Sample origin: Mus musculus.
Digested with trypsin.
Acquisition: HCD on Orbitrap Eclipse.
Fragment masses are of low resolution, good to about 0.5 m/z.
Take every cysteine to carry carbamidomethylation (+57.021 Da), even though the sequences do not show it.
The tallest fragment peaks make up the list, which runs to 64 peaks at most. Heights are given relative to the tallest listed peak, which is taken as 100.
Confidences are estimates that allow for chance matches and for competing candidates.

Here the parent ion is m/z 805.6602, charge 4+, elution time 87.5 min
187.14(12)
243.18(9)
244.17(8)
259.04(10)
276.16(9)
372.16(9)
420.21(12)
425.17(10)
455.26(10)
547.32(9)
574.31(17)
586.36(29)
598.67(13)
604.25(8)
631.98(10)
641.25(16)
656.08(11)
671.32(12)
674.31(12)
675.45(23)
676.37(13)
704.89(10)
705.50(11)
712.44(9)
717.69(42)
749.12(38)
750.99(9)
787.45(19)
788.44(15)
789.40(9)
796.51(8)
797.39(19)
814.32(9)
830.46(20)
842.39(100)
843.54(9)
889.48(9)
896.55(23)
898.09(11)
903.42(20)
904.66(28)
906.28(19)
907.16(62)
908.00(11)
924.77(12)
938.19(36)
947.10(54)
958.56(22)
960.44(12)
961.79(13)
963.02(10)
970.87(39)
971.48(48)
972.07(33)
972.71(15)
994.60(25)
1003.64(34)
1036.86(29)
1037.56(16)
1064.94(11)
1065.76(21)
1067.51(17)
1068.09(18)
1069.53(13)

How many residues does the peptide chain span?
Peptide length = 29 residues.

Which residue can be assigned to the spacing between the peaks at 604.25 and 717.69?
The two peaks differ by 113.44; this matches leucine or isoleucine (L/I), residue mass 113.08.

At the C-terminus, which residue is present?
Lysine (K).

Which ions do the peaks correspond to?
420.21	y4
604.25	y6 +AL
717.69	y7 +L
830.46	y8 +I
958.56	y9 +Q
814.32	y21^3
586.36	b6
1065.76	b10
947.10	b17^2
1003.64	b18^2 +I
1067.51	b19^2 +Q
938.19	b17-18^2
896.55	b16^2 or b24^3

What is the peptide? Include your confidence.
KSEAAVPPWVESHDEETIQQQILALSADK (99%)

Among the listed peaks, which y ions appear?
y4, y6, y7, y8, y9 and y21.

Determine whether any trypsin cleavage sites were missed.
1, located after K1.

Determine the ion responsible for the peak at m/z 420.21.
Peak at m/z 420.21, assigned y4: the last 4 residues (SADK), charge 1+.

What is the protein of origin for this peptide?
Synapse-associated protein 1 (Syap1, Q9D5V6), residues 133 to 161.